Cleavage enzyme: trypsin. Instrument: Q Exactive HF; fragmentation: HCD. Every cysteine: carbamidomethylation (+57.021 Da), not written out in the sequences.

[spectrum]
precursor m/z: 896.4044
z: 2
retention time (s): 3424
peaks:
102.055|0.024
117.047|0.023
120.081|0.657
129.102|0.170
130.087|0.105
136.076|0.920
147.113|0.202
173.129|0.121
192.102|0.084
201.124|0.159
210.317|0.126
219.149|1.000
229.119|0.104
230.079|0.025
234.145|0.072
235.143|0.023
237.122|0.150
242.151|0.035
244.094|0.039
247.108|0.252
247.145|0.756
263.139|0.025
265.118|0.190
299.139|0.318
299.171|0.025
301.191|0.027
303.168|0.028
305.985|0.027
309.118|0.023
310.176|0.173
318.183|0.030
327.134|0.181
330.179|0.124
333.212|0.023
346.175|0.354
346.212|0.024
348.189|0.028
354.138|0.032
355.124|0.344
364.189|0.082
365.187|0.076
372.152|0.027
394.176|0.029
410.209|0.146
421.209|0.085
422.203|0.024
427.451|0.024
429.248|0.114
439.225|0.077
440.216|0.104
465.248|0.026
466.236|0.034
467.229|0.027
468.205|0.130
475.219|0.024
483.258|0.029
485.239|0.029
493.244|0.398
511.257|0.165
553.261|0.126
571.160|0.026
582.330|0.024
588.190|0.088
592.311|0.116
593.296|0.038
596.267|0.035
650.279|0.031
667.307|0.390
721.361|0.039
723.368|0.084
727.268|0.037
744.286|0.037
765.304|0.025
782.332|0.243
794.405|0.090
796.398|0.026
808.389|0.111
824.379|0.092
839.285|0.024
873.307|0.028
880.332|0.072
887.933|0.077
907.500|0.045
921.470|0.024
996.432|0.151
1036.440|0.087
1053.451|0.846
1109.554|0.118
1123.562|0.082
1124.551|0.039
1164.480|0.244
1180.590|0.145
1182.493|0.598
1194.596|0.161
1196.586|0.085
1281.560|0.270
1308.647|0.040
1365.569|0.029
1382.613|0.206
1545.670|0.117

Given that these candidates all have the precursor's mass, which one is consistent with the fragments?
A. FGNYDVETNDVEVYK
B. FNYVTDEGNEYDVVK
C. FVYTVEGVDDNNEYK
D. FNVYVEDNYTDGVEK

C fits best. b and y ions matched: 2 for A, 1 for B, 16 for C and 1 for D.

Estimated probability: 99%
Matched peaks: 102.055 is imm E, 120.081 is imm F, 129.102 is y_1-H2O, 130.087 is y_1-NH3, 136.076 is imm Y, 147.113 is y_1, 173.129 is TV-CO internal, 201.124 is TV internal, 219.149 is a_2, 229.119 is VE internal, 230.079 is DN internal, 235.143 is VY-CO internal, 237.122 is YT-CO internal, 244.094 is NE internal, 247.108 is YT-H2O internal, 247.145 is b_2, 263.139 is VY internal, 265.118 is YT internal, 310.176 is y_2, 346.175 is VYT-H2O internal, 364.189 is VYT internal, 410.209 is b_3, 421.209 is y_3-H2O, 439.225 is y_3, 483.258 is a_4, 493.244 is b_4-H2O, 511.257 is b_4, 553.261 is y_4, 592.311 is b_5-H2O, 650.279 is y_5-NH3, 667.307 is y_5, 721.361 is b_6-H2O, 765.304 is y_6-NH3, 782.332 is y_6, 796.398 is b_7, 880.332 is y_7-NH3, 996.432 is y_8, 1053.451 is y_9, 1164.480 is y_10-H2O, 1182.493 is y_10, 1281.560 is y_11, 1365.569 is y_12-NH3, 1382.613 is y_12, 1545.670 is y_13
Probable co-eluting peptide: QGADLQASTISQMEVSK, charge 2, m/z 896.94; its peaks: 234.145 is y_2, 333.212 is y_3, 372.152 is b_4, 485.239 is b_5, 593.296 is y_5, 808.389 is y_7, 921.470 is y_8, 1109.554 is y_10, 1180.590 is y_11, 1308.647 is y_12